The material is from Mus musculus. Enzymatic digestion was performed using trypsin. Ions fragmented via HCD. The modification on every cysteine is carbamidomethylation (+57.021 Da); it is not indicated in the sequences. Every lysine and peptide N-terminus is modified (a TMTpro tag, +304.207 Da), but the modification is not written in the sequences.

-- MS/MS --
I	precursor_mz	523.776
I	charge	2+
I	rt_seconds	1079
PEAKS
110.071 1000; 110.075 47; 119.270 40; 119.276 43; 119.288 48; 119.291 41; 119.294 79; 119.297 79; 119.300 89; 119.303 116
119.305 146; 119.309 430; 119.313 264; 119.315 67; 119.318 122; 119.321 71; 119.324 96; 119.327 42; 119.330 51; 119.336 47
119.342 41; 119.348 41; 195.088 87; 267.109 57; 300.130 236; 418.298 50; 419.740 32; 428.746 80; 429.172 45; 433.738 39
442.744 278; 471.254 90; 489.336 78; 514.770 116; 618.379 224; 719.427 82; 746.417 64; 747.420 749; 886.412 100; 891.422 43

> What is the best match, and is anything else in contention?
LAEEHGS
How sure: secure

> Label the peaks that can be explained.
* 110.07 = immonium H
* 747.42 = b4
* 442.74 = b5^2
* 300.13 = y3
* 618.38 = b3
* 514.77 = precursor-18^2
* 471.25 = b6^2
* 195.09 = HG internal
* 719.43 = a4
* 489.34 = b2
* 267.11 = EH internal
* 418.30 = b1
* 429.17 = y4
* 433.74 = b5-18^2

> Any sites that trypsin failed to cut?
Missed sites: 0.

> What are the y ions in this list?
y3 and y4.

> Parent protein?
ATP synthase F(1) complex catalytic subunit beta, mitochondrial (Atp5f1b, P56480), residues 523 to 529.